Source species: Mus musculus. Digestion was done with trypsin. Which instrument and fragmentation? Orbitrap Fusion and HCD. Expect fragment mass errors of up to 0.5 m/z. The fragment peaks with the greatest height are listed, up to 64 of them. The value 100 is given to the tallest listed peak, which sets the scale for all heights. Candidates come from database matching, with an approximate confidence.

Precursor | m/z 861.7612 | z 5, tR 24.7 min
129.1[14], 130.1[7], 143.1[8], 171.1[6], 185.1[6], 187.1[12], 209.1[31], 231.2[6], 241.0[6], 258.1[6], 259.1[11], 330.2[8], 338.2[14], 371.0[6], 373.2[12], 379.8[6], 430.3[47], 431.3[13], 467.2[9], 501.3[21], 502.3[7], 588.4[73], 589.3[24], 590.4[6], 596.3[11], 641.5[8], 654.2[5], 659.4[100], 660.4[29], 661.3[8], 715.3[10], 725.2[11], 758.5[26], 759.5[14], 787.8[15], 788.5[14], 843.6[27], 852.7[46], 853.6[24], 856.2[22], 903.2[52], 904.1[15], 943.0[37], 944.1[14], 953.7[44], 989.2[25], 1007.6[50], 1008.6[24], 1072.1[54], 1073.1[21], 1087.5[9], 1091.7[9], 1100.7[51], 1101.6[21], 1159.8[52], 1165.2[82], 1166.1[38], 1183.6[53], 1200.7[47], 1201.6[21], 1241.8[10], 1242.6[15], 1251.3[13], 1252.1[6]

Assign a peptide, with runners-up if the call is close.
  AHEEEEEEEEENRDEEEGEATTEEDDKEEAVASAPSVK (0.99)

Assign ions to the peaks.
129.1 [y1-H2O] | 209.1 [b2] | 330.2 [y7(2+)] | 338.2 [b3] | 379.8 [y8(2+)] | 430.3 [y4] | 431.3 [y4 isotope] | 467.2 [b4] | 501.3 [y5] | 502.3 [y5 isotope] | 588.4 [y6] | 589.3 [y6 isotope] | 596.3 [b5] | 659.4 [y7] | 660.4 [y7 isotope] | 725.2 [b6] | 758.5 [y8] | 759.5 [y8 isotope] | 852.7 [y16(2+)] | 903.2 [y17(2+)] | 943.0 [b15(2+)] | 953.7 [y18(2+) or b24(3+)] | 989.2 [y19(2+)] | 1007.6 [b16(2+)] | 1072.1 [b17(2+)] | 1087.5 [y11] | 1100.7 [b18(2+)] | 1159.8 [b29(3+)] | 1165.2 [b19(2+)] | 1183.6 [b30(3+)] | 1200.7 [b20(2+)] | 1251.3 [b21(2+)]

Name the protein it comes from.
Protein scribble homolog (Scrib, Q80U72), residues 654 to 691.

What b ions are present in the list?
b2, b3, b4, b5, b6, b15, b16, b17, b18, b19, b20, b21, b29 and b30.